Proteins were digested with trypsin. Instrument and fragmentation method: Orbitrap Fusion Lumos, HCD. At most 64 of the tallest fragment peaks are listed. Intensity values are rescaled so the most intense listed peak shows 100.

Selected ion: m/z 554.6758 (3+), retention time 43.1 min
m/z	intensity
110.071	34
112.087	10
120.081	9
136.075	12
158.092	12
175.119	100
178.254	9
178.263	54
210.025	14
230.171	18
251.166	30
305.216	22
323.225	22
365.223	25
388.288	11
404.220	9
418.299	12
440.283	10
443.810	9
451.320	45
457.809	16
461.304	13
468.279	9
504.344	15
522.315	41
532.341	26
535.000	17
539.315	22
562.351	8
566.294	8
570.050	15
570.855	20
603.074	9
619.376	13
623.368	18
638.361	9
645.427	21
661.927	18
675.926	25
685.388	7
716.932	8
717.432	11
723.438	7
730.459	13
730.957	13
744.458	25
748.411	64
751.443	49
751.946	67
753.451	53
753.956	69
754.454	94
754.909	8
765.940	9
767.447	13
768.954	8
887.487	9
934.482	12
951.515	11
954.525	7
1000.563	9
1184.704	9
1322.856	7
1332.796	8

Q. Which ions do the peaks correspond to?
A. {"imm. H": 110.071, "imm. R-NH3": 112.087, "y1-NH3+": 158.092, "y1+": 175.119, "tag ion": 305.216, "b6++": 457.809, "b2+": 461.304, "a3+": 504.344, "y4+": 522.315, "b3+": 532.341, "b8++": 570.855, "b4+": 645.427, "b10++": 675.926, "b11++": 744.458, "y6+": 748.411, "y7-NH3+": 887.487, "y8-NH3+": 1000.563}

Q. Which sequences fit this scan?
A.
  (tmtpro)-GVALLRPEPLHR [99%]

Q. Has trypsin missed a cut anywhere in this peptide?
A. Missed sites: 0.

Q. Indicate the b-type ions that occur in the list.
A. b2, b3, b4, b6, b8, b10 and b11.

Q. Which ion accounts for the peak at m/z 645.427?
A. The peak at m/z 645.427 is the ion b4+, which here means the first 4 residues (GVAL), charge 1+.

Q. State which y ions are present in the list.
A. y1, y4 and y6.